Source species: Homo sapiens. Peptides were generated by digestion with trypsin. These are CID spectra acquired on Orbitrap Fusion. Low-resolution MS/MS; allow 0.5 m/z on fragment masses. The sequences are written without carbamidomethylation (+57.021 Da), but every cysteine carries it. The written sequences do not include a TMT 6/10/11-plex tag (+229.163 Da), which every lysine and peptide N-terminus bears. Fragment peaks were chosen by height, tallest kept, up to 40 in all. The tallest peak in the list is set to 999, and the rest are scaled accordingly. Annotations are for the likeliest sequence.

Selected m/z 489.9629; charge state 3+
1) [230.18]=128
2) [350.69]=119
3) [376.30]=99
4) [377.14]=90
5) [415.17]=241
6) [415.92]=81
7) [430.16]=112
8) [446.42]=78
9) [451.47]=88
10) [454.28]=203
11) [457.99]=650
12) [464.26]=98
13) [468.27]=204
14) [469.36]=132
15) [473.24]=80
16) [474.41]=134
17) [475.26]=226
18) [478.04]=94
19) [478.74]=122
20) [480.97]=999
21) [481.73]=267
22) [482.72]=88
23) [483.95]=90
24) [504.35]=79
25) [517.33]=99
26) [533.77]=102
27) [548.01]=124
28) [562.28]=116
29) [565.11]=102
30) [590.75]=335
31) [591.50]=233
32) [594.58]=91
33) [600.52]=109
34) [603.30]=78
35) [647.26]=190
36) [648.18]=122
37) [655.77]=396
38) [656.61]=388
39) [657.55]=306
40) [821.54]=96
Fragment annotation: b2²⁺ 350.69; b4²⁺ 480.97; b5²⁺ 562.28; b6²⁺ 590.75; b7²⁺ 647.26
Peptide candidates: {"KLEMYGIR": 0.95}
Modifications: only the fixed ones
Share of listed intensity explained: 24%
Backbone bonds with an ion: 5 of 7
From protein: FERM, ARHGEF and pleckstrin domain-containing protein 2 (FARP2, O94887)
Position in protein: 225-232
Stretches of unproven order: K1-L2, E3-M4